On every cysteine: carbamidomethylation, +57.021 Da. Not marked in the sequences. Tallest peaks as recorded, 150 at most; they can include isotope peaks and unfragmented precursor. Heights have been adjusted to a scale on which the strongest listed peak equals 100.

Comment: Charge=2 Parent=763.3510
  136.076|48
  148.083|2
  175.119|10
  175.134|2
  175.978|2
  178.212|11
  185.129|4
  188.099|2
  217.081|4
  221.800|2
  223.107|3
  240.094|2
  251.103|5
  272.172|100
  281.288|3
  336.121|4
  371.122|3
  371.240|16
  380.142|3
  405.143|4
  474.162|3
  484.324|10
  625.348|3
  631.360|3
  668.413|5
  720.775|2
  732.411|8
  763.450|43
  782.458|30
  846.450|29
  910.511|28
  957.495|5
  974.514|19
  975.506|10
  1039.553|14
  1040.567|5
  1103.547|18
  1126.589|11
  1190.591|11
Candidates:
1. GDYSEQNTM(+15.99)LVPR (very strong, 99%)
Formula: C63H100N18O24S
Precursor mass error: -0.3 ppm
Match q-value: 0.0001
Source protein: Protein PBDC1 (LOC113505832, A0A7E5WVB2)
Location: 109-121
Organism: Trichoplusia ni
Precursor neutral mass: 1524.687 Da
Residues whose order the peaks leave open: G1-Y3
Peak annotations: [(272.172, "y2"), (136.076, "Imm-Y"), (782.458, "y7-CH4SO"), (846.450, "y7"), (910.511, "y8-CH4SO"), (974.514, "y8"), (1103.547, "y9"), (371.240, "y3"), (1039.553, "y9-CH4SO"), (1126.589, "y10-CH4SO"), (1190.591, "y10"), (484.324, "y4"), (175.119, "y1"), (732.411, "y6"), (251.103, "YS internal"), (668.413, "y6-CH4SO"), (336.121, "b3"), (217.081, "SE internal"), (405.143, "b4-H2O"), (631.360, "y5"), (223.107, "YS-CO internal")]

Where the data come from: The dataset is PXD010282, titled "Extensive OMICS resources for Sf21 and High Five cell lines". The study covers Spodoptera frugiperda and Trichoplusia ni. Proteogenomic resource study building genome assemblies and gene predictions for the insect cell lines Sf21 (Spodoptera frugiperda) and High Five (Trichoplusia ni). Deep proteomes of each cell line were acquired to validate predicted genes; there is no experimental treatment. Sample conditions: strain: High Five; material: cells; extract: tryptic peptides, high pH reversed-phase prefractionated; method: MaxQuant Andromeda peak list, HCD FTMS. The digesting enzyme was trypsin. Charge deconvolution was applied to those fragments whose charge was readable.